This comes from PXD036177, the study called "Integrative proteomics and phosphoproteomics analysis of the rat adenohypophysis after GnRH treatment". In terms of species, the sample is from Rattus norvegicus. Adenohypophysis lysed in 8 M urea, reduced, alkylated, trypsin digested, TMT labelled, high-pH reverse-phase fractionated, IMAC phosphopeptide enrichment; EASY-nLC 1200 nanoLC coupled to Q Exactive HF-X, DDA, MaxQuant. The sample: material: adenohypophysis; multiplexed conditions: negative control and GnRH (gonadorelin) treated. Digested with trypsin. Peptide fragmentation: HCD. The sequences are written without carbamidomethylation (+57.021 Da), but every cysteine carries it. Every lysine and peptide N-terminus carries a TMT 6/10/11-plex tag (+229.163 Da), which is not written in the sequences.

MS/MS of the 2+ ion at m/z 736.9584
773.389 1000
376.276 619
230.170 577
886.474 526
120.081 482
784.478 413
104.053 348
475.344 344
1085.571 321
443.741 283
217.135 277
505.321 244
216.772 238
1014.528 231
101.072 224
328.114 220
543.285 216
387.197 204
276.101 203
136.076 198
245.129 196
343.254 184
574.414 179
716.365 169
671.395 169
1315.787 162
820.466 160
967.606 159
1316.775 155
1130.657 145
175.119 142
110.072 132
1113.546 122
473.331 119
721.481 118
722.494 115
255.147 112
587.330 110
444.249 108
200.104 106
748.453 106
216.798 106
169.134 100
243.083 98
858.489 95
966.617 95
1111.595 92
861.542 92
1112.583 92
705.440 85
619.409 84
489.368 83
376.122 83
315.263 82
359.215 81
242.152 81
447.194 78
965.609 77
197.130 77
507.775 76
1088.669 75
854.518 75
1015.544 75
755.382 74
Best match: LYIELLNLPR - 0.90
Chemical formula: C67[13C]4H118N15[15N]O17; Calculated mass: 1471.8965 Da; Precursor error: +3.9 ppm; Protein match: DNA ligase (Lig4, A6IWS2); Position in protein: 92-101; Organism: Rattus norvegicus; Order not fixed by the main ion series: L6-N7, L8-P9
Annotated peaks: {"imm. Y": 136.08, "y1": 175.12, "tag ion": 230.17, "y2-NH3": 255.15, "a1": 315.26, "b1": 343.25, "b3": 619.41, "b4": 748.45, "y7": 854.52, "b5": 861.54, "y8": 967.61, "b7": 1088.67}